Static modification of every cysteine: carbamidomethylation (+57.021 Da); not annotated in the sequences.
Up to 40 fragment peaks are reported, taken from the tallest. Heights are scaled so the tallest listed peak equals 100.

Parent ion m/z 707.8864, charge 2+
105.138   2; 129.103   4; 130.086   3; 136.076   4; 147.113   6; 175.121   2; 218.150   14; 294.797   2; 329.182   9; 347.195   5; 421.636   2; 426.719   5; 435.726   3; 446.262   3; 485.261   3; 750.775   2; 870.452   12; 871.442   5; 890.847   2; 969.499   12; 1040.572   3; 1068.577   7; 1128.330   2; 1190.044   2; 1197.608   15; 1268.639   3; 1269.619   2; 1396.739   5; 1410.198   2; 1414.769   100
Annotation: 147.113 = y1 +K, 218.150 = y2 +A, 347.195 = y3 +E, 446.262 = y4 +V, 870.452 = b8, 435.726 = b8 2+, 969.499 = b9 +V, 485.261 = b9 2+, 1068.577 = b10 +V, 1197.608 = b11 +E, 1268.639 = b12 +A, 129.103 = y1-H2O, 130.086 = y1-NH3, 329.182 = y3-H2O, 426.719 = b8-H2O 2+, 1414.769 = precursor
Best candidate: RIQNAGTEVVEAK, probability 90%
Molecular formula: C59H103N19O21
Error: +0.5 ppm
Matched intensity: 84%
Protein: Malate dehydrogenase (mdh, A0A7H8UCD5)
Organism: Enterobacter cloacae
Order not shown by the fragments: R1-E8

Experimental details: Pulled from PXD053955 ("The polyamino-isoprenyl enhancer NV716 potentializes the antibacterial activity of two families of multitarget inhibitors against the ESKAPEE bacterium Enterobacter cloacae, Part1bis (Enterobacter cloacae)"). Species of origin: Enterobacter cloacae. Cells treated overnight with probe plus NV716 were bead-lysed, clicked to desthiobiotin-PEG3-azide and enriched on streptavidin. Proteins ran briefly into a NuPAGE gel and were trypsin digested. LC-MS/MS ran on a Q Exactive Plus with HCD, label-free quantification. Experimental condition: strain: ATCC 23355; material: cell lysate; extract: streptavidin enrichment of click-labelled proteins. Enzymatic digestion was performed using trypsin. The peptides were measured on Q Exactive Plus. Fragments with a clear isotope pattern were recalculated as singly charged ions.